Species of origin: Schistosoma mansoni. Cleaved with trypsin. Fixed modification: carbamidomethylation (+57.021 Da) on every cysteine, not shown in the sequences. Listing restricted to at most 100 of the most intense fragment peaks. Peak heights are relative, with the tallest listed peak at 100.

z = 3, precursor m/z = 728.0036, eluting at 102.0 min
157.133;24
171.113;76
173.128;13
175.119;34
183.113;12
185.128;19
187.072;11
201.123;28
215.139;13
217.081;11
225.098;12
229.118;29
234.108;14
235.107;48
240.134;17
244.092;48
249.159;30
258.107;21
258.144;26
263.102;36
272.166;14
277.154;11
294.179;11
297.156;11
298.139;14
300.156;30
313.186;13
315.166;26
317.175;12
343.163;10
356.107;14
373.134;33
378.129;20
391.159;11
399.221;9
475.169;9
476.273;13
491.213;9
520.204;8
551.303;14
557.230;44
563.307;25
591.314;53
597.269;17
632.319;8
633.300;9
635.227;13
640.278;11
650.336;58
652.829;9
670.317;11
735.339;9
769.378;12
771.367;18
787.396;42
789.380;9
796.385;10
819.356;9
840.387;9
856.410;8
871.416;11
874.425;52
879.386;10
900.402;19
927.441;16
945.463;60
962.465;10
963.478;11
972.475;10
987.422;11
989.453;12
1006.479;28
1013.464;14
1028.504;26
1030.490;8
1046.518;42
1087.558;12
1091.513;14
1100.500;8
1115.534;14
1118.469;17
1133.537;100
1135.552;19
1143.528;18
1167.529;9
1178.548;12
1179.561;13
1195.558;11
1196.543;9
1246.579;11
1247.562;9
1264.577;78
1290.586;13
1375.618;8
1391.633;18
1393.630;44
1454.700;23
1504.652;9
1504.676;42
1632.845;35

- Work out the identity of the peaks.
  1133.537: y11, 1264.577: y12, 171.113: b2, 945.463: y9, 650.336: y6, 874.425: y8, 1393.630: y13, 1046.518: y10, 787.396: y7, 373.134: int. DQE, 300.156: int. ALD, 258.144: y2-18, 1028.504: y10-18, 563.307: y5, 378.129: int. DFD, 900.402: b8-18, 771.367: b7-18, 1118.469: b10-18, 1115.534: y11-18, 476.273: y4, 769.378: y7-18, 391.159: int. FDQ, 1246.579: y12-18, 399.221: b4, 491.213: int. LDFD, 1247.562: y12-17, 789.380: b7, 1504.652: y14-17, 1375.618: y13-18, 856.410: y8-18, 520.204: int. FDQE, 632.319: y6-18

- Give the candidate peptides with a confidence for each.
  1. VALDFDQEMSTASHSSSLEK, 0.99

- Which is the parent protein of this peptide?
  Smp_202970 (A0A3Q0KUY4), residues 222 to 241; number of other genes with the same peptide: 1.